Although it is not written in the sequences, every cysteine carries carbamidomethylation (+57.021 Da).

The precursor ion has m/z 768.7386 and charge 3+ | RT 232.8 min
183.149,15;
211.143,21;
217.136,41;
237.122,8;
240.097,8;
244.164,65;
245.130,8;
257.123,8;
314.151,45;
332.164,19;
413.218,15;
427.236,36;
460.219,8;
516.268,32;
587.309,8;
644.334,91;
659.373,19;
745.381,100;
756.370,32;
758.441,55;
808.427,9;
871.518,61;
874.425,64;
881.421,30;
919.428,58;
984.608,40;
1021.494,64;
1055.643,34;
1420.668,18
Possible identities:
* QQPAAPYYMAQAILVQEAAIK, probability 45%
* QQPAAPYYMAQAILVQEAALK, probability 45%
I/L variants: identical fragment masses.
Measured neutral mass: 2303.194 Da
Explained peaks, assuming the first: 240.097 (b2-NH3); 257.123 (b2); 659.373 (y6); 756.370 (b7); 758.441 (y7); 871.518 (y8); 919.428 (b8); 984.608 (y9); 1055.643 (y10)

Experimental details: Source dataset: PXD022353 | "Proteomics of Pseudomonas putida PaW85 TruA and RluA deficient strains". The sample originates from Pseudomonas putida KT2440. Recorded for this sample: strain: PaW85 (KT2440 isogenic); material: whole cells; genotype: rluA deletion; medium: M9 glucose + casamino acids; time: mid-log phase. The enzyme used for digestion was trypsin. What were the spectra measured on? LTQ Orbitrap XL.